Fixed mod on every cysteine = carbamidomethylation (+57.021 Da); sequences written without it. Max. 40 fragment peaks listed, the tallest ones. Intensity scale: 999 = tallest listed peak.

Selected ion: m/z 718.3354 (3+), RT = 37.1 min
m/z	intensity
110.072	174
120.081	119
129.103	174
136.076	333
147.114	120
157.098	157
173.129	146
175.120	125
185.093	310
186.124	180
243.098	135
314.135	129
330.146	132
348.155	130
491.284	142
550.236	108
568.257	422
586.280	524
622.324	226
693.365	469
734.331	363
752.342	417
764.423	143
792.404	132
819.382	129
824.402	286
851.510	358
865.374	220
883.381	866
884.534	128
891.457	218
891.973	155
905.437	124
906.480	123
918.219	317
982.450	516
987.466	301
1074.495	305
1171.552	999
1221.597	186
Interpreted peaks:
110.072	immonium H
129.103	y1-18
136.076	immonium Y
147.114	y1
157.098	PS-28 internal
185.093	PS internal
330.146	PSY-18 internal
348.155	PSY internal
491.284	y5
550.236	PSYMA internal
568.257	b5
586.280	y11(2+)
622.324	y6
693.365	y7
734.331	b7-18
752.342	b7
819.382	b8-64
824.402	y8
865.374	b8-18
883.381	b8
982.450	b9
987.466	y9
1074.495	y10
1171.552	y11
Proposed sequence: HSM[+15.9949]PVPSMVPSYMAMTTAAK 0.99
Calculated mass: 2151.9825 Da
Precursor mass error: +0.9 ppm
Protein's organism: Homo sapiens
Measured neutral mass: 2151.984 Da

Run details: Derived from Homo sapiens. Cleavage enzyme: trypsin. The method of fragmentation was HCD.